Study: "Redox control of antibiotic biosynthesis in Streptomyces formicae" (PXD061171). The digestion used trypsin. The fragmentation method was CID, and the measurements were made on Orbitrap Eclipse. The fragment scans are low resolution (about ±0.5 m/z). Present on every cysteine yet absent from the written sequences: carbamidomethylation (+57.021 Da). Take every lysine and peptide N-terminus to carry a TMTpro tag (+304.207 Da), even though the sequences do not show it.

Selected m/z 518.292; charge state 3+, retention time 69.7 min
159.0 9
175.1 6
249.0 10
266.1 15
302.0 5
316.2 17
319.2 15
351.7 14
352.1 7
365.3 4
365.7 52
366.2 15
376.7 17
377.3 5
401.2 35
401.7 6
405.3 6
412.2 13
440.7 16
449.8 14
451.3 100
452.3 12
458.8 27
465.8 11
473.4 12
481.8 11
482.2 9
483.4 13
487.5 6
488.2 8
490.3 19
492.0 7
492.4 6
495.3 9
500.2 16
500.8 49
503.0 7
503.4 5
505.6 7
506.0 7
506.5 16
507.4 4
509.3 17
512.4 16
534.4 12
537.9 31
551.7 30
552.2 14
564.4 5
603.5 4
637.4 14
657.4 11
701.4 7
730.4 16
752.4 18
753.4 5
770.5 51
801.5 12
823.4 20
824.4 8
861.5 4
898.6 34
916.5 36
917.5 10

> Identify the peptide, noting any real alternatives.
DNPVADWK
Posterior probability: 0.99

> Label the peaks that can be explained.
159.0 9 immonium W
175.1 6 unassigned
249.0 10 unassigned
266.1 15 unassigned
302.0 5 unassigned
316.2 17 unassigned
319.2 15 y2^2
351.7 14 unassigned
352.1 7 unassigned
365.3 4 unassigned
365.7 52 b4^2
366.2 15 unassigned
376.7 17 y3^2
377.3 5 unassigned
401.2 35 b5^2
401.7 6 unassigned
405.3 6 unassigned
412.2 13 y4^2
440.7 16 unassigned
449.8 14 b6-H2O^2
451.3 100 y1
452.3 12 y1 isotope
458.8 27 b6^2
465.8 11 unassigned
473.4 12 unassigned
481.8 11 unassigned
482.2 9 unassigned
483.4 13 unassigned
487.5 6 unassigned
488.2 8 unassigned
490.3 19 unassigned
492.0 7 unassigned
492.4 6 unassigned
495.3 9 unassigned
500.2 16 unassigned
500.8 49 unassigned
503.0 7 unassigned
503.4 5 unassigned
505.6 7 unassigned
506.0 7 unassigned
506.5 16 unassigned
507.4 4 unassigned
509.3 17 unassigned
512.4 16 parent-H2O^3
534.4 12 b2
537.9 31 unassigned
551.7 30 b7^2
552.2 14 unassigned
564.4 5 unassigned
603.5 4 unassigned
637.4 14 y2
657.4 11 unassigned
701.4 7 unassigned
730.4 16 b4
752.4 18 y3
753.4 5 y3 isotope
770.5 51 unassigned
801.5 12 b5
823.4 20 y4
824.4 8 y4 isotope
861.5 4 unassigned
898.6 34 unassigned
916.5 36 b6
917.5 10 b6 isotope

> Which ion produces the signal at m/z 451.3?
The peak at m/z 451.3 is the ion y1, which here means the last residue (K), charge 1+.

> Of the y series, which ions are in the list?
y1, y2, y3 and y4.

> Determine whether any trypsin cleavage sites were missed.
Count: 0.

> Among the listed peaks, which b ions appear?
b2, b4, b5, b6 and b7.